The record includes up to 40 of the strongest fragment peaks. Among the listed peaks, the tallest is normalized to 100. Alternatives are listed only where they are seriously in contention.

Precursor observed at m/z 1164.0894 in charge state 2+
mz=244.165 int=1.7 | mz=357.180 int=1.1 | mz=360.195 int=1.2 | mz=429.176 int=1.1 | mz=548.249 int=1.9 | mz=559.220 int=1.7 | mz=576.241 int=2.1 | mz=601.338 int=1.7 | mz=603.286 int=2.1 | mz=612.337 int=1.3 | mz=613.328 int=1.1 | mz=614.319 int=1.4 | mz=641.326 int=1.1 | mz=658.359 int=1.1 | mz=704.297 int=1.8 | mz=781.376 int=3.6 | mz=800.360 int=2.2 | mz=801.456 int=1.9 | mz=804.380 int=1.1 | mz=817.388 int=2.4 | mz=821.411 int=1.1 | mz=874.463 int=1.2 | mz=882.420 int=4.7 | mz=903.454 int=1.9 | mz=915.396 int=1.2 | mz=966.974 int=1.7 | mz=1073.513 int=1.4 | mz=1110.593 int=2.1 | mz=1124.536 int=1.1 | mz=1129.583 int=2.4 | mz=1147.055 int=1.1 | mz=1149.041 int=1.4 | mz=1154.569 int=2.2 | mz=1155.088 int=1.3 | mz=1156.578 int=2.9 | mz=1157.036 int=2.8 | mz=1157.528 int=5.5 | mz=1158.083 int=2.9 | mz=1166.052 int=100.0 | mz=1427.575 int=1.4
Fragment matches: 244.165 = y2, 781.376 = y7, 882.420 = y8, 1124.536 = y10, 1155.088 = parent-H2O 2+
Possible sequences:
#1 ASGKDIQIDQFEITGSTYEPK, uncertain

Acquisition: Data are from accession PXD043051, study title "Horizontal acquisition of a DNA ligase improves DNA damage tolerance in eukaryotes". The sample was prepared from Adineta vaga. Sample details: material: whole animal soluble protein extract. Enzymatic digestion was performed using trypsin. Acquisition instrument: timsTOF Pro.